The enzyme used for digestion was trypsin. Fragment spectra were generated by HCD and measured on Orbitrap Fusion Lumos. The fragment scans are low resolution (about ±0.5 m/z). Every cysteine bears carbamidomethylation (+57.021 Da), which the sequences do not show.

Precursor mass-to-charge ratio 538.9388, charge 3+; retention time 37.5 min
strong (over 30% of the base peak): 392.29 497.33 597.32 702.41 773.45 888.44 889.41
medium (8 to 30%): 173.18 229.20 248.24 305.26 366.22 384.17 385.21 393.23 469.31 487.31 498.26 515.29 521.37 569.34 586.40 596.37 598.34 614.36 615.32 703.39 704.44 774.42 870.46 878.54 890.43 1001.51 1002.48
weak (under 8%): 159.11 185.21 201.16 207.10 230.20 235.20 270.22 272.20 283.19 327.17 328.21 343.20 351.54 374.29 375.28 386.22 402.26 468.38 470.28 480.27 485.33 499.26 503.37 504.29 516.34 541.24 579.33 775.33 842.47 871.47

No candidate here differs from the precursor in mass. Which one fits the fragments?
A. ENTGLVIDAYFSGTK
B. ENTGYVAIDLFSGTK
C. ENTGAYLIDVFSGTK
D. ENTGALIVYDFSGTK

Choice A (ENTGLVIDAYFSGTK). Tally of matched b and y ions: 13 for A, 7 for B, 5 for C and 8 for D.

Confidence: confident, 99%
Peak annotations:
* 888.44 = y8
* 702.41 = y6
* 889.41 = y8 isotope
* 773.45 = y7
* 392.29 = y4
* 597.32 = b6-NH3
* 497.33 = b5-H2O
* 515.29 = b5
* 384.17 = b4-H2O
* 703.39 = y6 isotope
* 614.36 = b6
* 596.37 = b6-H2O
* 521.37 = y5-H2O
* 305.26 = y3
* 774.42 = y7 isotope
* 1001.51 = y9
* 393.23 = y4 isotope
* 487.31 = a5
* 615.32 = b6 isotope
* 1002.48 = y9 isotope
* 586.40 = a6
* 870.46 = y8-H2O
* 173.18 = b3 2+
* 598.34 = b6-NH3 isotope
* 248.24 = y2
* 328.21 = b3-NH3
* 516.34 = b5 isotope
* 402.26 = b4
* 375.28 = y4-NH3
* 270.22 = y5 2+
* 842.47 = b8
* 327.17 = b3-H2O